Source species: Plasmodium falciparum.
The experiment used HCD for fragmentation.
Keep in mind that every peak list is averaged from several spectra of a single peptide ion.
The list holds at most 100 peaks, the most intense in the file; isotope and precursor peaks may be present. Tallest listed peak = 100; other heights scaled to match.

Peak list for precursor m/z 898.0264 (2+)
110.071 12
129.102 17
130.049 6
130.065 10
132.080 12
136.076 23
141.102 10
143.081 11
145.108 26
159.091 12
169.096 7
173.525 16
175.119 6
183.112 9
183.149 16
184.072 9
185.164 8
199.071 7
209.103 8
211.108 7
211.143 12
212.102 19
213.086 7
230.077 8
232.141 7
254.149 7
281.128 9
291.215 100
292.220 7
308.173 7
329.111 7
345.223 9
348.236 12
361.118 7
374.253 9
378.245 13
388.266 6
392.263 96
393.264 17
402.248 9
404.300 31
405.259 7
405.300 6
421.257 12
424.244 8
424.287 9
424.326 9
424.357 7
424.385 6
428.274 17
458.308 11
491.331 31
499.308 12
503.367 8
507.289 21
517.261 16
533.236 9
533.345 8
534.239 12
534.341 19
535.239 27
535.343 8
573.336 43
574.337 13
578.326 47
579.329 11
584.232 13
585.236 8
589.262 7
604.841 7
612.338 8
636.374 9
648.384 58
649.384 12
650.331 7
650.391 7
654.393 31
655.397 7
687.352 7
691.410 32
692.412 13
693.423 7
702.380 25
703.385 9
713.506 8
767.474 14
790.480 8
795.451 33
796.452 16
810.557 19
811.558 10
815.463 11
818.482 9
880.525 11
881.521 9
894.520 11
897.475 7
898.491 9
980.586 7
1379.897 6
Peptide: [iTRAQ4plex]-SILDELVNIYSLK[iTRAQ4plex]
Est. probability: 99%
PTMs: an iTRAQ 4-plex tag on the N-terminus and an iTRAQ 4-plex tag on K13 | Elemental formula: C77[13C]6H139N17[15N]2O24 | Monoisotopic mass: 1794.0382 Da | Intensity explained: 29% | Bonds covered: 11 of 12
Identified fragments: 291.215 y1, 404.300 y2, 491.331 y3, 654.393 y4, 767.474 y5, 980.586 y7, 232.141 b1, 345.223 b2, 458.308 b3, 573.336 b4, 702.380 b5, 815.463 b6, 636.374 y4-H2O, 136.076 imm(Y), 145.108 cleaved tag, 292.220 y1 iso1, 405.300 y2 iso1, 574.337 b4 iso1, 655.397 y4 iso1, 703.385 b5 iso1